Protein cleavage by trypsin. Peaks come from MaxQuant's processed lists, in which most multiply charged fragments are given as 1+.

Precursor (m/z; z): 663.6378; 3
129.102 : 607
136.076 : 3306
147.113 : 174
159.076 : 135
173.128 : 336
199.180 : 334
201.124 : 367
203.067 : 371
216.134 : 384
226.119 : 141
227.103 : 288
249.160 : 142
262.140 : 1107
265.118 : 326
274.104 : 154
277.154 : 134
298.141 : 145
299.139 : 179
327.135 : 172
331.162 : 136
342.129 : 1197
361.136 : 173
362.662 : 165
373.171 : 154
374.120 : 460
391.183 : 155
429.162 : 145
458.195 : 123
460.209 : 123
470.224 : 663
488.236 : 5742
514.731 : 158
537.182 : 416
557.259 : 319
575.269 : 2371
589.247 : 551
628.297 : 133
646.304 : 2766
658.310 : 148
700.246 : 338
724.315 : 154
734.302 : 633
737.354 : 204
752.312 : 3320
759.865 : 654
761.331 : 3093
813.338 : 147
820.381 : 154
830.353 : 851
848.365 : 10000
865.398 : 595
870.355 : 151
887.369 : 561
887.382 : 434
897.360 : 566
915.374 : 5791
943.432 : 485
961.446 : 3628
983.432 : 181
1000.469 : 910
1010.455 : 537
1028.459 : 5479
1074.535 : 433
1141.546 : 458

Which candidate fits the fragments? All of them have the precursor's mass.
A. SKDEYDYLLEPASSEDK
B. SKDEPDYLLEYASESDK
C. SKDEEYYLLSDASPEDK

Choice C, SKDEEYYLLSDASPEDK. b and y ions that find a matching peak: 8 for A, 7 for B and 21 for C.

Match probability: 99%
Assigned peaks: y1-H2O = 129.102 | imm. Y = 136.076 | y1 = 147.113 | int. AS = 159.076 | int. LS-CO = 173.128 | int. LS = 201.124 | int. SD = 203.067 | b2 = 216.134 | int. PE = 227.103 | int. YL-CO = 249.160 | y2 = 262.140 | int. SDA = 274.104 | int. YL = 277.154 | int. YY-CO = 299.139 | int. YY = 327.135 | b3 = 331.162 | int. PED = 342.129 | int. SDAS = 361.136 | y3-H2O = 373.171 | int. DEE = 374.120 | y3 = 391.183 | int. SPED = 429.162 | b7++ = 458.195 | b4 = 460.209 | y4-H2O = 470.224 | y4 = 488.236 | b8++ = 514.731 | int. DEEY = 537.182 | y5-H2O = 557.259 | y5 = 575.269 | b5 = 589.247 | y6-H2O = 628.297 | y6 = 646.304 | a6 = 724.315 | b6-H2O = 734.302 | b6 = 752.312 | y7 = 761.331 | y8-H2O = 830.353 | y8 = 848.365 | y15++ = 887.382 | b7-H2O = 897.360 | b7 = 915.374 | y9-H2O = 943.432 | y9 = 961.446 | a8 = 1000.469 | b8-H2O = 1010.455 | b8 = 1028.459 | y10 = 1074.535 | b9 = 1141.546